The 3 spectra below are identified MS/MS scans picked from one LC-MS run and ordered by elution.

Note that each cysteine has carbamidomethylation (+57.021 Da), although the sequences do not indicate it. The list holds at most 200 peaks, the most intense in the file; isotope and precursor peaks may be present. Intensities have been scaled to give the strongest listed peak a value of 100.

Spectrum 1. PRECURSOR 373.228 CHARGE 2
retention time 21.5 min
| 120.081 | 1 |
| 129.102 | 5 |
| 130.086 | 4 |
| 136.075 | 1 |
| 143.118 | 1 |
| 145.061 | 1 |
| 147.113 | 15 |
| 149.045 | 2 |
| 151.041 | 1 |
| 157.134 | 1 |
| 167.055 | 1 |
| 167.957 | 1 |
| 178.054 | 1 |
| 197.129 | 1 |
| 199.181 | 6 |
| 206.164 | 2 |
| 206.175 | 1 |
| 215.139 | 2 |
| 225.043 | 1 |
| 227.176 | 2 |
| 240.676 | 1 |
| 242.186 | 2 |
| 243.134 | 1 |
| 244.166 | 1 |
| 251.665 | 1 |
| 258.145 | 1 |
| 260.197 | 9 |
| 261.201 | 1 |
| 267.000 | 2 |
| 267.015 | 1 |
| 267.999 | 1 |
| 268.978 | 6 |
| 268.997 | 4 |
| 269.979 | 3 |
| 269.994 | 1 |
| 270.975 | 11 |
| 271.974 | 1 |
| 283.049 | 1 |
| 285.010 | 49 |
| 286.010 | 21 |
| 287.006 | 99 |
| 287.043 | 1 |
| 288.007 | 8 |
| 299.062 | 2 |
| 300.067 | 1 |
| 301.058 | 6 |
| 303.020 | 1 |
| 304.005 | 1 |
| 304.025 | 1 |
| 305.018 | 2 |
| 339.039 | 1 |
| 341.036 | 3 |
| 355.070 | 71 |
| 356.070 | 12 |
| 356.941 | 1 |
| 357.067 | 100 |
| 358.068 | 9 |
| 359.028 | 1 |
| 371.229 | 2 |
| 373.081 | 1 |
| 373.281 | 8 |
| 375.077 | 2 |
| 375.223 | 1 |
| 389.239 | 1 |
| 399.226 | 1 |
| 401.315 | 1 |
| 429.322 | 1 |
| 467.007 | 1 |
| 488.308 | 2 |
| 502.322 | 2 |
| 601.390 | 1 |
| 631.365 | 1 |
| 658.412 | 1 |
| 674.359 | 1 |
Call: SGIIDLK (90%)
Modified residues: none
Annotation: y(1) +K at 147.113, y(2) +L at 260.197, y(3) +D at 375.223, y(4) +I at 488.308, y(5) +I at 601.390, y(6) +G at 658.412, b(2) +SG at 145.061, b(3) +I at 258.145, b(4) +I at 371.229, y(1)-H2O at 129.102, y(1)-NH3 at 130.086, y(2)-H2O at 242.186, y(2) M+1 at 261.201

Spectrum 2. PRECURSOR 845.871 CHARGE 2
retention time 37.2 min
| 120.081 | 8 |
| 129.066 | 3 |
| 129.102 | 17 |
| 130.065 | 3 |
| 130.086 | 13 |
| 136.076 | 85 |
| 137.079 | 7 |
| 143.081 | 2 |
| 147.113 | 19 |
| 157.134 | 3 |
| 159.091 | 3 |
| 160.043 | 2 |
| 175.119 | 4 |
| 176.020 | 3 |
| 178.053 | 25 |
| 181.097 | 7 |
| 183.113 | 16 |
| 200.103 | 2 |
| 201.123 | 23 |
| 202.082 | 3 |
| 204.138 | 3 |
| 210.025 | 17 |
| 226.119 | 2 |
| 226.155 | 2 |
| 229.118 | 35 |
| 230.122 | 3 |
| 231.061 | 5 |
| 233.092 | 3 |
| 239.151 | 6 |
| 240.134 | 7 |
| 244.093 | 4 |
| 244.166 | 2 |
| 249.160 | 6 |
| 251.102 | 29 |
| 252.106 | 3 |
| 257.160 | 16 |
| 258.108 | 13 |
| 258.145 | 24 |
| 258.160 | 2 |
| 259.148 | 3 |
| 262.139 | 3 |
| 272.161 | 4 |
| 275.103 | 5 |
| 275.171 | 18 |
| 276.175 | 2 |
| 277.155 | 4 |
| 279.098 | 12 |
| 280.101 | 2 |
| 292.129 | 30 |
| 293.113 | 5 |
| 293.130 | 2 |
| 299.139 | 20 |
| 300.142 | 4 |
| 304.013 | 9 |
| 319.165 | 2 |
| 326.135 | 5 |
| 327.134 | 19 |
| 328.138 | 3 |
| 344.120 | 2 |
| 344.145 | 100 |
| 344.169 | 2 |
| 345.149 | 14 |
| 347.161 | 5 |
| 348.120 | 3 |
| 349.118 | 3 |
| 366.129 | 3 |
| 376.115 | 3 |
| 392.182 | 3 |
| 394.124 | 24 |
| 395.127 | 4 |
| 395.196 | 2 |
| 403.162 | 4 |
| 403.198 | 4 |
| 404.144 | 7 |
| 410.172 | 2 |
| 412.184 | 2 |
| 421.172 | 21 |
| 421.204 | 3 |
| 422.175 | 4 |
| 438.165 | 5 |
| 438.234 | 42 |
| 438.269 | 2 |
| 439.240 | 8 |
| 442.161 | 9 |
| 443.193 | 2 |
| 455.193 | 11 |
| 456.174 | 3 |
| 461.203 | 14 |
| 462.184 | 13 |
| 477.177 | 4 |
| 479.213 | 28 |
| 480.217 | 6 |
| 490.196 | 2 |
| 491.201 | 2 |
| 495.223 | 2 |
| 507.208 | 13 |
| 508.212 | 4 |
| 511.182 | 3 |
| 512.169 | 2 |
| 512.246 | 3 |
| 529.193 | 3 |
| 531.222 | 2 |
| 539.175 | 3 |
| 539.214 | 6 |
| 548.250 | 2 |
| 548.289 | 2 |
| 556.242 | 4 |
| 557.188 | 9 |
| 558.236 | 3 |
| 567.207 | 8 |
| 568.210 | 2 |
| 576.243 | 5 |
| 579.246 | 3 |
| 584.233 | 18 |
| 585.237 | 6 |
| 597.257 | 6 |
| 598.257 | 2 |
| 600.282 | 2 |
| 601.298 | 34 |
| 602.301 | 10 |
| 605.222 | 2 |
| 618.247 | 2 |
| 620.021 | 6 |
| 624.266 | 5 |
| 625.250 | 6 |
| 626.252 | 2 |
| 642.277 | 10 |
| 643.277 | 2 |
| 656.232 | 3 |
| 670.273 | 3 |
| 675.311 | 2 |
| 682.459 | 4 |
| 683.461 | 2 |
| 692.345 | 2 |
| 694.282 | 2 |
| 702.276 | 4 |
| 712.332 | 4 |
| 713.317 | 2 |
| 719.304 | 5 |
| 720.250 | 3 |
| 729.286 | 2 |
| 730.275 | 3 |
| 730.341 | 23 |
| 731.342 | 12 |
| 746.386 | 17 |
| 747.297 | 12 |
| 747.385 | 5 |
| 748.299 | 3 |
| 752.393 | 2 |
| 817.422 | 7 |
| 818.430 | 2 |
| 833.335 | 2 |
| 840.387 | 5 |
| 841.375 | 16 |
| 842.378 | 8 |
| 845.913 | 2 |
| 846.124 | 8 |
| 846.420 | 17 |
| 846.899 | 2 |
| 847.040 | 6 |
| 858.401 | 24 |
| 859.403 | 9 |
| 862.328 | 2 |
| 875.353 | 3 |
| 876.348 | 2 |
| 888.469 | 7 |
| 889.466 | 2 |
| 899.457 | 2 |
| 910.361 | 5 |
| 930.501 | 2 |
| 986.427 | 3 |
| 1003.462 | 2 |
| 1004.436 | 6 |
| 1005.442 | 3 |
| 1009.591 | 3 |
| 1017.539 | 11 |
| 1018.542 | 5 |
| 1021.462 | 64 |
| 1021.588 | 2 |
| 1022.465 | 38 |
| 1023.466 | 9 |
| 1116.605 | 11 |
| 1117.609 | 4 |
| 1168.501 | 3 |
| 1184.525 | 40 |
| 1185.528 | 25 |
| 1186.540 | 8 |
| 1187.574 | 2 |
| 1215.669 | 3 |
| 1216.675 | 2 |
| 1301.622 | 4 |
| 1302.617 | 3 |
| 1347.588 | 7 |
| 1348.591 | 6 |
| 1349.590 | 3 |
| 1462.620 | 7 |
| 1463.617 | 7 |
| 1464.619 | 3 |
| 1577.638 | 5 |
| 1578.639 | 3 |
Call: LDDYYYQEYYQK (99%)
Modified residues: none
Annotation: y(1) +K at 147.113, y(2) +Q at 275.171, y(3) +Y at 438.234, y(4) +Y at 601.298, y(5) +E at 730.341, y(6) +Q at 858.401, y(7) +Y at 1021.462, y(8) +Y at 1184.525, y(9) +Y at 1347.588, y(10) +D at 1462.620, y(11) +D at 1577.638, b(2) +LD at 229.118, b(3) +D at 344.145, b(4) +Y at 507.208, b(5) +Y at 670.273, b(6) +Y at 833.335, y(1)-H2O at 129.102, y(1)-NH3 at 130.086, y(2)-H2O at 257.160, y(2)-NH3 at 258.145, y(3)-NH3 at 421.204, y(5)-H2O at 712.332, y(5)-NH3 at 713.317, y(6)-H2O at 840.387, y(6)-NH3 at 841.375, y(7)-NH3 at 1004.436, b(3)-H2O at 326.135, a(2) at 201.123, a(4) at 479.213, a(5) at 642.277, internal-DD at 231.061, internal-DY-CO at 251.102, internal-QE at 258.108, internal-EY-H2O at 275.103, internal-DY at 279.098, internal-YQ at 292.129, internal-EY at 293.113, internal-YY-CO at 299.139, internal-YY at 327.134, internal-DDY at 394.124, internal-YQE-H2O at 403.162, internal-YQE at 421.172, internal-EYY-H2O at 438.165, internal-DYY at 442.161, internal-YYQ at 455.193, internal-EYY at 456.174, internal-YYY at 490.196, internal-DDYY at 557.188, internal-YYQE at 584.233, internal-DYYY at 605.222, immonium Y at 136.076, immonium Y M+1 at 137.079, b(2) M+1 at 230.122, internal-DY-CO M+1 at 252.106, y(2)-NH3 M+1 at 259.148, y(2) M+1 at 276.175, internal-DY M+1 at 280.101, internal-YQ M+1 at 293.130, internal-YY-CO M+1 at 300.142, internal-YY M+1 at 328.138, b(3) M+1 at 345.149, internal-DDY M+1 at 395.127, internal-YQE M+1 at 422.175, y(3) M+1 at 439.240, a(4) M+1 at 480.217, b(4) M+1 at 508.212, internal-YYQE M+1 at 585.237, y(4) M+1 at 602.301, a(5) M+1 at 643.277, y(5) M+1 at 731.342, y(6)-NH3 M+1 at 842.378, y(6) M+1 at 859.403, y(7)-NH3 M+1 at 1005.442, y(7) M+1 at 1022.465, y(7) M+2 at 1023.466, y(8) M+1 at 1185.528, y(8) M+2 at 1186.540, y(9) M+1 at 1348.591, y(9) M+2 at 1349.590, y(10) M+1 at 1463.617, y(10) M+2 at 1464.619, y(11) M+1 at 1578.639
Further peaks fit a co-eluting peptide: SGGM(ox)QVVSLAPTCLQK, 2+, precursor 846.43. Ions: b(3) at 202.082, b(4) at 349.118, b(5) at 477.177, y(4) at 548.289, b(6) at 576.243, b(7) at 675.311, y(6) at 746.386, y(7) at 817.422, y(9) at 1017.539, y(10) at 1116.605, y(11) at 1215.669

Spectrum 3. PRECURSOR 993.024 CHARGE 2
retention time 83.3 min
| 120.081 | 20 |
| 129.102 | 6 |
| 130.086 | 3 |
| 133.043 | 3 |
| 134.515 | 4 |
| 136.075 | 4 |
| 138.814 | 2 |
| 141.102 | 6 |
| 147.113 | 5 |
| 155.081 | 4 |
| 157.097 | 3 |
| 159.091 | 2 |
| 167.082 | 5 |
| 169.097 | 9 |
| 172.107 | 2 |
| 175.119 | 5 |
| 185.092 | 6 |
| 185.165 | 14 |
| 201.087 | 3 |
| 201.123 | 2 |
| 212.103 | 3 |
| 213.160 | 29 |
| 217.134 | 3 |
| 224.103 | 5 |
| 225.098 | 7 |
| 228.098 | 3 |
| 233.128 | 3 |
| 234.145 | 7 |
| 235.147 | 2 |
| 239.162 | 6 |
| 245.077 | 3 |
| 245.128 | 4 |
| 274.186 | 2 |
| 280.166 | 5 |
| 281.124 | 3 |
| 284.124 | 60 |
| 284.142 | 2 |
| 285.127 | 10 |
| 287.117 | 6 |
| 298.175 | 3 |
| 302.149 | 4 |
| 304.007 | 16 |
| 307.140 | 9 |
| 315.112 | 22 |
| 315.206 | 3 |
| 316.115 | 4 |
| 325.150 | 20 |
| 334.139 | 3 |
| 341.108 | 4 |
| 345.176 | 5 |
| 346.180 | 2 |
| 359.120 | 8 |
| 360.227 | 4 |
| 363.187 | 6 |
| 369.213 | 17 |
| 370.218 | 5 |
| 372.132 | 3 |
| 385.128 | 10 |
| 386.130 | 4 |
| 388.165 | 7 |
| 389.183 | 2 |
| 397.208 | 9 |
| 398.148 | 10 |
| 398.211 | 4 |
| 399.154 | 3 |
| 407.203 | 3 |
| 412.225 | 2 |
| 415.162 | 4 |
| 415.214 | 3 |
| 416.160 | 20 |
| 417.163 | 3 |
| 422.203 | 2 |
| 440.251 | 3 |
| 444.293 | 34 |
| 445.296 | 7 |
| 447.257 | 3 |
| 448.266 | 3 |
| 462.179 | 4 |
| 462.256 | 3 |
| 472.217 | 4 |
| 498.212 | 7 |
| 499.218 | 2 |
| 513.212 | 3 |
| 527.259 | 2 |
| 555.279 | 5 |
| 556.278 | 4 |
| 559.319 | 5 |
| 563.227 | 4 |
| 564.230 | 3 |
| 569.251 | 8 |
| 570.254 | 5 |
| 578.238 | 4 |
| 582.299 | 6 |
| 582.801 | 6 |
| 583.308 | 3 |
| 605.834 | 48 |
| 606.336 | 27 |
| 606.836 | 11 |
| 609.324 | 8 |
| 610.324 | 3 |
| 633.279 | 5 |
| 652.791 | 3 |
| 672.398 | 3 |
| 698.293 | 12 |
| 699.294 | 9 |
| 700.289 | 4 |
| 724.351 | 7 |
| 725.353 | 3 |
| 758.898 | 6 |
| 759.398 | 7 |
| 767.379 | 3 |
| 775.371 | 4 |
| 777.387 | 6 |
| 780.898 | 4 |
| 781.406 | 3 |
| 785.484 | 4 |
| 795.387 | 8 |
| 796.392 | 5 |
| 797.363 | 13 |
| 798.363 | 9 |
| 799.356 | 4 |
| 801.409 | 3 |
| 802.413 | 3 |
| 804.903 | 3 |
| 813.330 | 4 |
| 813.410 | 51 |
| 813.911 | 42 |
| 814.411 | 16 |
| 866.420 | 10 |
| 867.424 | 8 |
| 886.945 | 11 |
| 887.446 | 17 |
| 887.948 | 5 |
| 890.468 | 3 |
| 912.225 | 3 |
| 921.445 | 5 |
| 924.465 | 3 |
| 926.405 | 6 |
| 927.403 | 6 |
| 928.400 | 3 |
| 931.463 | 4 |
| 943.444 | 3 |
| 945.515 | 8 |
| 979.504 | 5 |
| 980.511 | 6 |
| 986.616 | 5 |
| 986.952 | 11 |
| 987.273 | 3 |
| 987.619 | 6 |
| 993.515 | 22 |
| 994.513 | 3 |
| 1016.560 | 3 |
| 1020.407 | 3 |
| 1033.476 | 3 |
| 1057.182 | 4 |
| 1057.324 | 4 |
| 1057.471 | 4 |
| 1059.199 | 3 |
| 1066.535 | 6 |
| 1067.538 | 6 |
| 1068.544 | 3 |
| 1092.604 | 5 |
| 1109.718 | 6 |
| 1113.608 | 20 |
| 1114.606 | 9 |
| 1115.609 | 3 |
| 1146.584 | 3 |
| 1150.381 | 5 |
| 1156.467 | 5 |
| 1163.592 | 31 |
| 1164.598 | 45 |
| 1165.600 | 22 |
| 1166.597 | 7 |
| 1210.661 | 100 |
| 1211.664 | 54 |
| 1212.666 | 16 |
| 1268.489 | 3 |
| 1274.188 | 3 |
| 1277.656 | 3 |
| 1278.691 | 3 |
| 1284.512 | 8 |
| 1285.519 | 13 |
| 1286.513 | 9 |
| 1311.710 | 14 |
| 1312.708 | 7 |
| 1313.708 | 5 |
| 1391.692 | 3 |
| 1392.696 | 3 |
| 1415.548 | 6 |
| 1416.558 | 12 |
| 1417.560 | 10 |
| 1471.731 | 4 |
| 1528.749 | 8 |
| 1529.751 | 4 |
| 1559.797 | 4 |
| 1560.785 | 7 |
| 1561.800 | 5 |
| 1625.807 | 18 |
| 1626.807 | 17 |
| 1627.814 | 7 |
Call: VLFPGCTPPACLLDGLVR (99%)
Modified residues: only the fixed ones
Annotation: y(1) +R at 175.119, y(2) +V at 274.186, y(4) +GL at 444.293, y(5) +D at 559.319, y(6) +L at 672.398, y(7) +L at 785.484, y(8) +C at 945.515, y(9) +A at 1016.560, y(10) +P at 1113.608, y(11) +P at 1210.661, y(11) 2+ at 605.834, y(12) +T at 1311.710, y(13) +C at 1471.731, y(14) +G at 1528.749, y(15) +P at 1625.807, y(15) 2+ at 813.410, y(16) 2+ +F at 886.945, b(2) +VL at 213.160, b(3) +F at 360.227, y(15)-NH3 2+ at 804.903, a(2) at 185.165, internal-FPG at 302.149, internal-PGC at 315.112, internal-PGCT at 416.160, internal-FPGC at 462.179, internal-PGCTP at 513.212, immonium F at 120.081, immonium C(cam) at 133.043, internal-PGC M+1 at 316.115, internal-PGCT M+1 at 417.163, y(4) M+1 at 445.296, y(11) 2+ M+1 at 606.336, y(11) 2+ M+2 at 606.836, y(15) 2+ M+1 at 813.911, y(15) 2+ M+2 at 814.411, y(16) 2+ M+1 at 887.446, y(16) 2+ M+2 at 887.948, y(10) M+1 at 1114.606, y(10) M+2 at 1115.609, y(11) M+1 at 1211.664, y(11) M+2 at 1212.666, y(12) M+1 at 1312.708, y(12) M+2 at 1313.708, y(14) M+1 at 1529.751, y(15) M+1 at 1626.807, y(15) M+2 at 1627.814

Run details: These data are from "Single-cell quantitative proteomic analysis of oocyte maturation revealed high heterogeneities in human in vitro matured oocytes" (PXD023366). The specimen is from Homo sapiens. Single-cell label-free proteomics compared human oocytes at the germinal vesicle (immature) stage with metaphase II oocytes matured in vitro or in vivo, to describe protein changes during maturation and heterogeneity of in vitro matured oocytes. Several oocytes were often taken from the same donor. The sample: material: oocyte (single cell); time: metaphase II; treatment: in vivo maturation. Protease for the digest: trypsin. MS instrument: Q Exactive HF | fragmentation: HCD.